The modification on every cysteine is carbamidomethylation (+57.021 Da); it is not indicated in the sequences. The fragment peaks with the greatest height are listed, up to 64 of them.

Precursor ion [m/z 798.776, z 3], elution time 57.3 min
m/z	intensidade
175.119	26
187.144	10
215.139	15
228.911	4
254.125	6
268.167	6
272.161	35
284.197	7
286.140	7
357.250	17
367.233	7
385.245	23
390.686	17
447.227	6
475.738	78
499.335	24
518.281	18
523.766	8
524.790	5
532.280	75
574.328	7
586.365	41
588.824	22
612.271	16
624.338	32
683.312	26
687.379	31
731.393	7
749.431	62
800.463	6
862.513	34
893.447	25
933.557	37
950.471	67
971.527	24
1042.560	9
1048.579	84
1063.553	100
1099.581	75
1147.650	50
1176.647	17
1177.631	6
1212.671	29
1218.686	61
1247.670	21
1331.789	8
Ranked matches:
1) NRPEDAPIGLIAVDALYSPVKR: very high, 99%
Elemental formula: C107H176N30O32
Calculated monoisotopic mass: 2393.3067 Da
Cleavages seen: 15 of 21
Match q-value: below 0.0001
Source protein: DNA-directed RNA polymerase subunit alpha (rpoA, B8H4F8)
Residues: 160-181
Organism: Caulobacter vibrioides
Measured neutral mass: 2393.306 Da
Matched peaks: 175.119: y1, 499.335: y4, 586.365: y5, 749.431: y6, 862.513: y7, 933.557: y8, 1048.579: y9, 524.790: y9^2+, 1147.650: y10, 574.328: y10^2+, 1218.686: y11, 612.271: b5, 683.312: b6, 390.686: b7^2+, 893.447: b8, 447.227: b8^2+, 950.471: b9, 475.738: b9^2+, 1063.553: b10, 532.280: b10^2+, 1176.647: b11, 588.824: b11^2+, 1247.670: b12, 624.338: b12^2+, 731.393: b14^2+, 254.125: b2-NH3, 523.766: b10-NH3^2+, 268.167: int. PIG, 284.197: int. IGL, 286.140: int. AVD

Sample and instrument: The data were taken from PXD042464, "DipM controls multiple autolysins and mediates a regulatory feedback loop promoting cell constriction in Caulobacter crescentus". The biological material was derived from Caulobacter vibrioides. Sample conditions: strain: NA1000 derivative; material: cells; extract: anti-FLAG co-immunoprecipitation after formaldehyde crosslinking. Enzymatic digestion was performed using trypsin. Instrument = Q Exactive Plus; fragmentation = HCD.